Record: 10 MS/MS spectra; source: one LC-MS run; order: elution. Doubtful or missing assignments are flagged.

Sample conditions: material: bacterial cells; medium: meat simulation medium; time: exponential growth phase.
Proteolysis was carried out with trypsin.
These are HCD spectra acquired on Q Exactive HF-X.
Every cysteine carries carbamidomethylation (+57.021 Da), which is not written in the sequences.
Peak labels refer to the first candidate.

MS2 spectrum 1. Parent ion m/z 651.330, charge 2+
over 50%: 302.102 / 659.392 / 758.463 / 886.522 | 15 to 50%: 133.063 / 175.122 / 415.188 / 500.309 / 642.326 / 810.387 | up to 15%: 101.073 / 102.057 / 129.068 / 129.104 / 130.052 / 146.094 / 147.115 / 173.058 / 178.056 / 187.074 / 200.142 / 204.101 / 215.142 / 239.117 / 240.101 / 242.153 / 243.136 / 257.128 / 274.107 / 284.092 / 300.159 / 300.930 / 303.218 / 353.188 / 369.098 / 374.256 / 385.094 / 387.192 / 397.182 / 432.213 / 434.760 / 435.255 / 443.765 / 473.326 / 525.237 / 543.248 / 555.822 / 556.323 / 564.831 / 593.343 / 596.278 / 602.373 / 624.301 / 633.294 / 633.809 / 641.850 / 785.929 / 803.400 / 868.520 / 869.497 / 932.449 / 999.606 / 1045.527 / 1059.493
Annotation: 101.073: a1, 102.057: imm E, 133.063: y1, 187.074: y2-NH3, 204.101: y2, 239.117: b2-H2O, 240.101: b2-NH3, 257.128: b2, 353.188: b3-NH3, 543.248: y6-NH3, 596.278: b5-H2O, 642.326: precursor-H2O++, 803.400: y8, 932.449: y9, 1045.527: y10
Matches:
#1 QQLEDKLEGGAN	high, 90%
Bond coverage: 5 of 11 | Organism: Carnobacterium maltaromaticum | Precursor neutral mass: 1300.645 Da

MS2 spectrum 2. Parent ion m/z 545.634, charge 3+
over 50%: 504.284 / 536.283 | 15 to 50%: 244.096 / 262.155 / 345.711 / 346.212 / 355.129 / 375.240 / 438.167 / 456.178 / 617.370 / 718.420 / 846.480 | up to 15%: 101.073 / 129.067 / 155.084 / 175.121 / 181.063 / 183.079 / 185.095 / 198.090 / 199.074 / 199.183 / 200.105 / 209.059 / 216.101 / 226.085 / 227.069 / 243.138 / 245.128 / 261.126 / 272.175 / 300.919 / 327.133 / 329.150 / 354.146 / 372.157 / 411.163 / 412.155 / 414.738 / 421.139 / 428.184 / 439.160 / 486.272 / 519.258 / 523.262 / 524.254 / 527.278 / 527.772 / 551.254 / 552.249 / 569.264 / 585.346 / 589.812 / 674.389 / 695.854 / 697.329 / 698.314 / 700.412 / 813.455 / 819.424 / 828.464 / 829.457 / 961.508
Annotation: 199.183: a2, 589.812: y10++, 695.854: y12-H2O++, 819.424: y7
Matches:
#1 ILETPYVGEDKKDK	very low, 35%
#2 other	moderate, 65%
Precursor neutral mass: 1633.880 Da

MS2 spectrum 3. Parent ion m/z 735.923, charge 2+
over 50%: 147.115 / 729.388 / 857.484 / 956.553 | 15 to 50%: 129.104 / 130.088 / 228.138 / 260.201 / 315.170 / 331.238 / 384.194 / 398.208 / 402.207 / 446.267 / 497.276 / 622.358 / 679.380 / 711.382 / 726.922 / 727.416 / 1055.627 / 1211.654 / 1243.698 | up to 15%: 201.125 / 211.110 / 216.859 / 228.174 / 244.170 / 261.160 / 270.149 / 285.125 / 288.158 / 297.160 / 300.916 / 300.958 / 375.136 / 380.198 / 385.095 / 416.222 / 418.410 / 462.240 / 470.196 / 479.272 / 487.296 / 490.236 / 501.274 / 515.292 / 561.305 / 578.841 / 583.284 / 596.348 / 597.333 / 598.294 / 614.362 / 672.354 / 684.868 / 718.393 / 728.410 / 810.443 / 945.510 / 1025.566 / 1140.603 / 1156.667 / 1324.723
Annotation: no ion series assigned
Matches: unidentified
Precursor neutral mass: 1469.831 Da

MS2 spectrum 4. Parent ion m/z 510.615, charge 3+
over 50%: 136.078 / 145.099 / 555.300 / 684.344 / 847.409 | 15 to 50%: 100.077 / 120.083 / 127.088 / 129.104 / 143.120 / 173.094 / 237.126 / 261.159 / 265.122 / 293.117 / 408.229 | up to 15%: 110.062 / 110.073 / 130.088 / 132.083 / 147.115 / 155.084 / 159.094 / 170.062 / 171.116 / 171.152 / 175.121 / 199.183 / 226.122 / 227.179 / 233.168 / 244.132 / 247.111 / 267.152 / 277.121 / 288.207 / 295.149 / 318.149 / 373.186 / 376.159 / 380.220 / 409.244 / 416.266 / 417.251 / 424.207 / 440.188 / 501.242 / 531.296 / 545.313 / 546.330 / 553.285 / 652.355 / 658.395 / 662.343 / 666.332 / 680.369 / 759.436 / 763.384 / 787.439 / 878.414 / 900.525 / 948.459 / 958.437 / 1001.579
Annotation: 143.120: a2, 171.116: b2, 175.121: y1, 417.251: y3, 545.313: y4, 658.395: y5, 680.369: y11++, 787.439: y6, 900.525: y7, 1001.579: y8
Matches:
#1 AVDDKTLEIQLER	high, 90%
Bond coverage: 8 of 12 | Organism: Carnobacterium maltaromaticum | Precursor neutral mass: 1528.823 Da
Further peaks fit a co-eluting peptide: ATYEFFNK (2+), giving 147.115: y1, 173.094: b2, 261.159: y2, 408.229: y3, 555.300: y4, 684.344: y5, 847.409: y6, 948.459: y7

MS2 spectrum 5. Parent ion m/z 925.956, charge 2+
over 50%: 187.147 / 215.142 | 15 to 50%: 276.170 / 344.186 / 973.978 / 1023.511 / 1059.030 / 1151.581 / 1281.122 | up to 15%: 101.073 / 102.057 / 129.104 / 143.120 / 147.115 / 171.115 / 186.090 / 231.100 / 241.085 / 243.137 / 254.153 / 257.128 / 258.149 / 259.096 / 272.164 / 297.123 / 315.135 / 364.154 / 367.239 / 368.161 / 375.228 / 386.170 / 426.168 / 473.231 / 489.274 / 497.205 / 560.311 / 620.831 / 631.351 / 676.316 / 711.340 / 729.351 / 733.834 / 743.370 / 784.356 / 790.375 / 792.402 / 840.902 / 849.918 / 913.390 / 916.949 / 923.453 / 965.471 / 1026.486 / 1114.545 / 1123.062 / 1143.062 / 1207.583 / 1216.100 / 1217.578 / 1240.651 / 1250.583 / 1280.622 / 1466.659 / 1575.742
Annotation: 102.057: imm E, 143.120: a2, 171.115: b2, 254.153: b3-H2O, 272.164: b3, 276.170: y2, 367.239: b4-H2O, 676.316: y11++, 784.356: y6, 916.949: precursor-NH3++, 1026.486: y8, 1250.583: y10
Matches:
#1 GITINTSHIEYETDTR isolated at M+1	moderate, 80%
#2 other	very low, 20%
Precursor neutral mass: 1849.897 Da (M+1 peak)
Further peaks fit a co-eluting peptide: TLEEGQAVTFDVEDGNRGPQAANVEK (3+), giving 147.115: y1, 215.142: b2, 344.186: b3, 375.228: y3, 473.231: b4, 489.274: y4, 560.311: y5, 631.351: y6, 729.351: b7, 1240.651: y12

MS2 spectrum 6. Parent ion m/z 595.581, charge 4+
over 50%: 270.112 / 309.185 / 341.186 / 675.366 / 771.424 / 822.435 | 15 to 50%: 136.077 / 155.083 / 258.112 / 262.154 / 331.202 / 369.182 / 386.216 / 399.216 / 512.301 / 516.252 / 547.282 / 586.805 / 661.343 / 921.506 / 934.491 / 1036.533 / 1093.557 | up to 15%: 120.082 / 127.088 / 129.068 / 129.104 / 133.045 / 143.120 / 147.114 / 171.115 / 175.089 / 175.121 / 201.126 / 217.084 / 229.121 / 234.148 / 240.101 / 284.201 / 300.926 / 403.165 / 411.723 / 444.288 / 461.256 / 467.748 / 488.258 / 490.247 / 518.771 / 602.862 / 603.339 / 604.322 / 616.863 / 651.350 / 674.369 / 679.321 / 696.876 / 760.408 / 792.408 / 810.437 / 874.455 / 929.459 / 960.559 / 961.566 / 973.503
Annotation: 129.104: y1-H2O, 133.045: imm C(cam), 143.120: a2, 147.114: y1, 171.115: b2, 234.148: y2, 284.201: b3, 331.202: y3, 444.288: y4, 604.322: y5, 616.863: b12++, 661.343: y6, 696.876: b13++, 760.408: y7, 810.437: b15++, 874.455: y8, 934.491: y17++
Matches:
#1 VAIVEKEHIGGVCLNVGCIPSK	high, 90%
Bond coverage: 13 of 21 | Organism: Carnobacterium maltaromaticum | Precursor neutral mass: 2378.295 Da

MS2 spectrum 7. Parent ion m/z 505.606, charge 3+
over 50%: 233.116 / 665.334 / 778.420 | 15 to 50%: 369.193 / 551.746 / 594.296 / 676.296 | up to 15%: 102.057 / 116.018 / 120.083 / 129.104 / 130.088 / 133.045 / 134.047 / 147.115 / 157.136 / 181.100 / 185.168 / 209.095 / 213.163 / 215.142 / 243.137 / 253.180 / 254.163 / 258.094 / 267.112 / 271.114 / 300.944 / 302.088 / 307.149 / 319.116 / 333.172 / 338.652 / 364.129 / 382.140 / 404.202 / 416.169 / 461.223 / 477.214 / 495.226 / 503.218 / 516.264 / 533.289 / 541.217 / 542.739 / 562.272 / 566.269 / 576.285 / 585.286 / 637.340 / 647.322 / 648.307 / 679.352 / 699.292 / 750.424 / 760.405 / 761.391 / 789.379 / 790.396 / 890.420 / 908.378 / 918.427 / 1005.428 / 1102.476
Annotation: no ion series assigned
Matches: unknown
Precursor neutral mass: 1513.796 Da

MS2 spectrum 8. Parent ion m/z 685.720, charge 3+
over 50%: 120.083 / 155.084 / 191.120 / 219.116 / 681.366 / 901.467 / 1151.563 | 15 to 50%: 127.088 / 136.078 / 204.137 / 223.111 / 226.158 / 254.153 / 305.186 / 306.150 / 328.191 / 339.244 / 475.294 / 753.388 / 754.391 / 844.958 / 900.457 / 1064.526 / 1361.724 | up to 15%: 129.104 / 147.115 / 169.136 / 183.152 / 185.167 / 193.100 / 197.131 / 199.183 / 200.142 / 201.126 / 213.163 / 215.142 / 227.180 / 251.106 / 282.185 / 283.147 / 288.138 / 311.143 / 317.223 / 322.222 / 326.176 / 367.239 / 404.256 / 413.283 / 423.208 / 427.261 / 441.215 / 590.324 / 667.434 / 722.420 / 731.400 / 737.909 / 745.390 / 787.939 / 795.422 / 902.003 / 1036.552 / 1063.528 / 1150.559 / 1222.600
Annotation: 127.088: a2, 129.104: y1-H2O, 136.078: imm Y, 147.115: y1, 155.084: b2, 204.137: y2, 226.158: a3, 254.153: b3, 317.223: y3, 326.176: int(DIP), 328.191: int(IVD), 339.244: a4, 367.239: b4, 427.261: int(VIVD), 681.366: y12++, 737.909: y13++, 745.390: y7, 795.422: y14++, 844.958: y15++, 1036.552: y9, 1361.724: y12
Matches:
#1 GPVIVDIPIDYKDNQALGK	very high, 99%
Bond coverage: 11 of 18 | Organism: Carnobacterium maltaromaticum | Precursor neutral mass: 2054.138 Da

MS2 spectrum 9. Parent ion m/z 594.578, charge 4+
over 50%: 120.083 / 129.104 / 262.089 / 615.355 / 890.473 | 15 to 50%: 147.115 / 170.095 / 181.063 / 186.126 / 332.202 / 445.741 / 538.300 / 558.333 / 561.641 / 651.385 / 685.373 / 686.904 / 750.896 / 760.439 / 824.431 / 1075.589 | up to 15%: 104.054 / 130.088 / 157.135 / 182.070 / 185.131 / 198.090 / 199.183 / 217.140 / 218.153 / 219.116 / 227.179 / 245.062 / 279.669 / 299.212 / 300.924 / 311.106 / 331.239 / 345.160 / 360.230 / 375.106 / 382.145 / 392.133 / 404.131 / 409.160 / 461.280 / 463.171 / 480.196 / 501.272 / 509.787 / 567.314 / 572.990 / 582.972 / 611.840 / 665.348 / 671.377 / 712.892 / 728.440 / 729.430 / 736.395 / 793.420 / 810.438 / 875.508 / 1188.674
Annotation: 104.054: imm M, 120.083: imm F, 129.104: y1-H2O, 130.088: y1-NH3, 147.115: y1, 186.126: y2-H2O, 279.669: y6++, 299.212: int(GLK), 360.230: y4, 461.280: y5, 501.272: b5, 558.333: y6, 611.840: b12++, 615.355: y7, 685.373: b13++, 728.440: y8, 750.896: b14++, 824.431: b15++, 875.508: y9
Matches:
#1 SGLKDPNRPIGSFMFLGPTGVGK	high, 90%
Bond coverage: 10 of 22 | Precursor neutral mass: 2374.283 Da

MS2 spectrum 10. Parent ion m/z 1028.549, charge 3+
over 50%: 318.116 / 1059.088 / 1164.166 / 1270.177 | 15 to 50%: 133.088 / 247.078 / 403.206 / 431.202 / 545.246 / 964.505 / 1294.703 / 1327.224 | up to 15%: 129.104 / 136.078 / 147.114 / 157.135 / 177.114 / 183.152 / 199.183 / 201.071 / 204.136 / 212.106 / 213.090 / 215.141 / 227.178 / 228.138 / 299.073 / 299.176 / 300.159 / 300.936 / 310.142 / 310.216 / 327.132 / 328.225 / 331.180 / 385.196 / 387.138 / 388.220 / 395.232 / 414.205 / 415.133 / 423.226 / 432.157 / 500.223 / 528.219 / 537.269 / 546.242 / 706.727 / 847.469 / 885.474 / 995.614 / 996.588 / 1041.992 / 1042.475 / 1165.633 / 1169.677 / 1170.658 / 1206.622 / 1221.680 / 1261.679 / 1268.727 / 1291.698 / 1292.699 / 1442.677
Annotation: 129.104: y1-H2O, 136.078: imm Y, 147.114: y1, 212.106: int(NP), 213.090: int(PD), 228.138: int(IN), 247.078: b2, 299.176: int(AIN), 300.159: int(DAI), 310.142: int(PDP), 318.116: b3, 327.132: int(NPD), 403.206: a4, 414.205: int(DAIN), 423.226: int(PDPI), 431.202: b4, 528.219: b5-NH3, 545.246: b5, 995.614: y9, 1059.088: y19++, 1164.166: y21++, 1169.677: y11, 1221.680: y22++, 1261.679: y23-NH3++, 1327.224: y24++
Matches:
#1 MDAINPDPIPQAYFLEVSSPGAERPLKK	high, 90%
Bond coverage: 10 of 27 | Organism: Carnobacterium maltaromaticum | Precursor neutral mass: 3082.625 Da